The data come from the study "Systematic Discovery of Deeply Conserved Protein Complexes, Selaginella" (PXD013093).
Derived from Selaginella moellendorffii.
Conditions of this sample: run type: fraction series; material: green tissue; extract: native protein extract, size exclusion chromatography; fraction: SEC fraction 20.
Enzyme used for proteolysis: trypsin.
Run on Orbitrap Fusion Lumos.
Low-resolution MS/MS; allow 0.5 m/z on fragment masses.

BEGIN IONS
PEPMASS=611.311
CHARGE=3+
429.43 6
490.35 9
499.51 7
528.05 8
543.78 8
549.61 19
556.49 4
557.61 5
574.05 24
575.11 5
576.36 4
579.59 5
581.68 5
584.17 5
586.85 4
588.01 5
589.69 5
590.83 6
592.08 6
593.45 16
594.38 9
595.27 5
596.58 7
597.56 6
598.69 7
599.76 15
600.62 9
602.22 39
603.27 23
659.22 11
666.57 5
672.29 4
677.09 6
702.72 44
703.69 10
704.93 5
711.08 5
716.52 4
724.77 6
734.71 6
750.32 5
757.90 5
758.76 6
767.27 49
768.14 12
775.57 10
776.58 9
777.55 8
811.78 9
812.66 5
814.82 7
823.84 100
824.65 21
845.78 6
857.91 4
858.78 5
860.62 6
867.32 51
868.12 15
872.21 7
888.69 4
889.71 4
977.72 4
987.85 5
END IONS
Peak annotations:
  490.35 y4
  528.05 y10^2+
  549.61 y15^3+ or b11-H2O^2+
  659.22 y12^2+
  702.72 y13^2+
  716.52 y6
  767.27 y14^2+
  823.84 y15^2+
  867.32 y16^2+
Sequences that fit:
* VSLESVYGHGSLLDEAR	near certain, 99%
Formula: C79H126N22O28
Bonds covered: 8 of 16
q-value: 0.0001
Measured neutral mass: 1830.911 Da
Stretches of unproven order: V6-Y7, G8-S11, D14-R17